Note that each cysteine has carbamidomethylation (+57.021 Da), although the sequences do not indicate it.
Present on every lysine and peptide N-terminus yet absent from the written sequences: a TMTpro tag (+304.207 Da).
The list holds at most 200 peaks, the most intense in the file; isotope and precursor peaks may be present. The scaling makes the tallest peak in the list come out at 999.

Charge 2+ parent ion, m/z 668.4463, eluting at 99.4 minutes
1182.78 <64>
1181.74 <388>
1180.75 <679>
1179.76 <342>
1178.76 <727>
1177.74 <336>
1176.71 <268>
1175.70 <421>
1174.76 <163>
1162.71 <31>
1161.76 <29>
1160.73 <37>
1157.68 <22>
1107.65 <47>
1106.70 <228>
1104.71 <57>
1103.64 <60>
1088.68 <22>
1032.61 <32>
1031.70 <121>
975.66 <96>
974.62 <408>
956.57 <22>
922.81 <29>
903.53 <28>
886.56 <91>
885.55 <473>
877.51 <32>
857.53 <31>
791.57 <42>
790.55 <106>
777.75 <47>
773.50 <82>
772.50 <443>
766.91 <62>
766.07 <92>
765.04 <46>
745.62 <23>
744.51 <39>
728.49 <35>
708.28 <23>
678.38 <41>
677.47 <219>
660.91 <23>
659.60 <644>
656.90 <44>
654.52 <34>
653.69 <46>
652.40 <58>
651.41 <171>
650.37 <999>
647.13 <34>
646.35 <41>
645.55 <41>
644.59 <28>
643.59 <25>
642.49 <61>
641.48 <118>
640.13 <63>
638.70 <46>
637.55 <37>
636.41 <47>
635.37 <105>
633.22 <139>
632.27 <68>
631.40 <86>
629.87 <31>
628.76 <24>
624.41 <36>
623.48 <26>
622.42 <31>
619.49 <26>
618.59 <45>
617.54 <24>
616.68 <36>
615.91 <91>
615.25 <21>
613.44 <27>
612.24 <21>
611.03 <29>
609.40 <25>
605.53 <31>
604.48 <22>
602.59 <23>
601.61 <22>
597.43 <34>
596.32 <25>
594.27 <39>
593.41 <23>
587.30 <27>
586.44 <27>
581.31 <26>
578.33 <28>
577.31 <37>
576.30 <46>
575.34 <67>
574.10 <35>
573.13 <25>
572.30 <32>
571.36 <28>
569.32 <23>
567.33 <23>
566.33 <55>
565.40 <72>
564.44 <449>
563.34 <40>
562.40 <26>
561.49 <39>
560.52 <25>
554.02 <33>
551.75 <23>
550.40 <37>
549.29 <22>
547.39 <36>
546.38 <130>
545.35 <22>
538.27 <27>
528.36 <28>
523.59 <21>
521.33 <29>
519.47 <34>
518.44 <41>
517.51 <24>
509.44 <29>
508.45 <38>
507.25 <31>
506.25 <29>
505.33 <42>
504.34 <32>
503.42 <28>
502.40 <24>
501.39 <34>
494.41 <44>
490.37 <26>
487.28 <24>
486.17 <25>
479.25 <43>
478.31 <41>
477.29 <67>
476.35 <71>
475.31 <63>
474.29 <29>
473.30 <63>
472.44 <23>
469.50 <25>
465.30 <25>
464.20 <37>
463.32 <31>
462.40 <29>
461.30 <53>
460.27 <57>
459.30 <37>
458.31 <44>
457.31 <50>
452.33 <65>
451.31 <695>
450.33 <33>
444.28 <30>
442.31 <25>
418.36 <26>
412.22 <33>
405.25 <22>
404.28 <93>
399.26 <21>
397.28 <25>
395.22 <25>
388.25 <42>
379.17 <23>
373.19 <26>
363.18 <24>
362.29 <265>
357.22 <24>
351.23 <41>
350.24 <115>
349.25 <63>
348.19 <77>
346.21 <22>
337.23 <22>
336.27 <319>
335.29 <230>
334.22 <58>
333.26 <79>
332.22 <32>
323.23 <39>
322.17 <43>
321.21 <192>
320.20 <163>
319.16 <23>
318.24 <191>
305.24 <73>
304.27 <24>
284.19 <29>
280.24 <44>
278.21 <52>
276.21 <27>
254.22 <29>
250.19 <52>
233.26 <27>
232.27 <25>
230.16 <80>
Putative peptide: GPSLLLK
Assignment confidence: firm
Other possibilities: nothing close
Mods: only the fixed ones
Bonds covered: 5 of 6
Taxon: Homo sapiens
Interpreted peaks: 362.29 is b1, 363.18 is b1+i, 451.31 is y1, 452.33 is y1+i, 528.36 is b3-18, 546.38 is b3 or y2-18, 564.44 is y2, 565.40 is y2+i, 631.40 is a4, 641.48 is b4-18, 642.49 is b4-18+i, 659.60 is prec-18^2, 677.47 is y3, 678.38 is y3+i, 772.50 is b5, 790.55 is y4, 791.57 is y4+i, 885.55 is b6, 886.56 is b6+i, 974.62 is y6, 975.66 is y6+i

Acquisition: The biological source of the sample is Homo sapiens. Sample details: strain: HEK293; material: streptavidin pulldown of cell lysate; extract: biotinylated proteins (BASU proximity labelling, streptavidin enrichment); mixed conditions: ZIKV sfRNA-BoxB or control RNA motif, Zika virus or mock infection. Digestion of the proteins employed trypsin. Mass spectrometer Q Exactive HF, fragmentation CID. Fragment m/z values are accurate only to about 0.5.